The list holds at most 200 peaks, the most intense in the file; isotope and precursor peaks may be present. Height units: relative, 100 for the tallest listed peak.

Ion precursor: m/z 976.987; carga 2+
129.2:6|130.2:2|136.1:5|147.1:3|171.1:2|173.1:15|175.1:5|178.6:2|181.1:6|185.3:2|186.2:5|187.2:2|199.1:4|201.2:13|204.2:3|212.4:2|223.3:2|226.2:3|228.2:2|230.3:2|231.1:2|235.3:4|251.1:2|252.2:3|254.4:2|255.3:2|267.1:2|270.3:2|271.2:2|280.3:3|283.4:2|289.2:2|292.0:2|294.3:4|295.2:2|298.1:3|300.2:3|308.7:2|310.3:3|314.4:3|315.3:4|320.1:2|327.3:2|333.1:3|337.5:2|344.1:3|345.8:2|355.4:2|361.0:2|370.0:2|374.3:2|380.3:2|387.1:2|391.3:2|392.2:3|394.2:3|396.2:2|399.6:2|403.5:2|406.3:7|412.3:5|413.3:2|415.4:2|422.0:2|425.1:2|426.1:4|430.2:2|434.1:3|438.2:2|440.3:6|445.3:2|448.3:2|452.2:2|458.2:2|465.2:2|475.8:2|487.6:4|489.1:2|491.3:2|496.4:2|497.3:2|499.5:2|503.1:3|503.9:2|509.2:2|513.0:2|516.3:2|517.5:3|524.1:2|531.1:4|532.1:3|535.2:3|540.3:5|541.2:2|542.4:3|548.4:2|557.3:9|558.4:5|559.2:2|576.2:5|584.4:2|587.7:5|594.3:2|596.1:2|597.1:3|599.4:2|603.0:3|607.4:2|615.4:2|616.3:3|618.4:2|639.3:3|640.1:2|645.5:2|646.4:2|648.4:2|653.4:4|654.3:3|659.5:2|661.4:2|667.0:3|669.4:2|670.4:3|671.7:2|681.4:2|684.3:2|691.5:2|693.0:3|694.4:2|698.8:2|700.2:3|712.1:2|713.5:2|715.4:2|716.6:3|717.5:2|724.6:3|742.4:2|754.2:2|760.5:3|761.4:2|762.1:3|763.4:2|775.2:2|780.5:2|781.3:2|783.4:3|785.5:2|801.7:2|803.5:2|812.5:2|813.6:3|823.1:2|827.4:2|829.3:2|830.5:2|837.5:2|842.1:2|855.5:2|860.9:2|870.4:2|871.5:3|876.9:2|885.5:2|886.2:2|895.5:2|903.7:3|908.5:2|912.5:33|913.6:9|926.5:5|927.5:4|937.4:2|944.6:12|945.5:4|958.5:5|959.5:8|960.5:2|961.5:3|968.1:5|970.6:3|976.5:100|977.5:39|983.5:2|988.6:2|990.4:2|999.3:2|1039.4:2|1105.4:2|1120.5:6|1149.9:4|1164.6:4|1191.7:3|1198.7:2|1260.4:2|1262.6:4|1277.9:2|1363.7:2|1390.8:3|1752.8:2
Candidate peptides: no peptide assigned

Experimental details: Sample origin: Homo sapiens. Conditions of this sample: run type: fraction series; strain: HCCLM3; material: cultured cells; health: hepatocellular carcinoma; medium: DMEM with 10% fetal bovine serum; extract: whole-cell lysate tryptic peptides, high-pH reversed-phase fractionated; fraction: 5. Digest: trypsin. Spectra from Q Exactive HF, fragmentation method HCD. Fragment m/z values are accurate only to about 0.5.